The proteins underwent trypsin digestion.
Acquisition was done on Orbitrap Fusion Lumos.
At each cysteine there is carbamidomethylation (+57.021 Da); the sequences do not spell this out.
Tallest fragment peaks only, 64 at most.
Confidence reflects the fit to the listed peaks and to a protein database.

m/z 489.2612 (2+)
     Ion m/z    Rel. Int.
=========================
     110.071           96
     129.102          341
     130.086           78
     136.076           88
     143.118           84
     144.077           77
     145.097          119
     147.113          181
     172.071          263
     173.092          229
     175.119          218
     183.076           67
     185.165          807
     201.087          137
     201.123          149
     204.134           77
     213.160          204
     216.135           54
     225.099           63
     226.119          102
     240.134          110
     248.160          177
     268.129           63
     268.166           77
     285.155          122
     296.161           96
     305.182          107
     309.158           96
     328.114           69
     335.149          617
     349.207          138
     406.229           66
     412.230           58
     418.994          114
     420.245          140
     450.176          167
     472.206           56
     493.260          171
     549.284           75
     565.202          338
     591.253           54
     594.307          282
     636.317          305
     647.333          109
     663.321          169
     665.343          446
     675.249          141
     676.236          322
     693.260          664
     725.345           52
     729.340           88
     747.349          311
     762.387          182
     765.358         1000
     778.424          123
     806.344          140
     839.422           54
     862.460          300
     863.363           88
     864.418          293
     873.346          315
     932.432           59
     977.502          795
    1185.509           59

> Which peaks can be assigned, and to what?
| m/z | ion |
|---|---|
| 147.113 | y1 +K |
| 248.160 | y2 +T |
| 349.207 | y3 +T |
| 420.245 | y4 +A |
| 549.284 | y5 +E |
| 636.317 | y6 +S |
| 765.358 | y7 +E |
| 864.418 | y8 +V |
| 213.160 | b2 +LV |
| 129.102 | y1-H2O |
| 130.086 | y1-NH3 |
| 747.349 | y7-H2O |
| 185.165 | a2 |

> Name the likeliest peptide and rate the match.
LVESEATTK
Match probability: 0.99
Likely interfering peptide: NGLQDDCR [z=2] - b2 172.071, y1 175.119, b3 285.155, y2 335.149, y3 450.176, y4 565.202, y5 693.260, y6 806.344, y7 863.363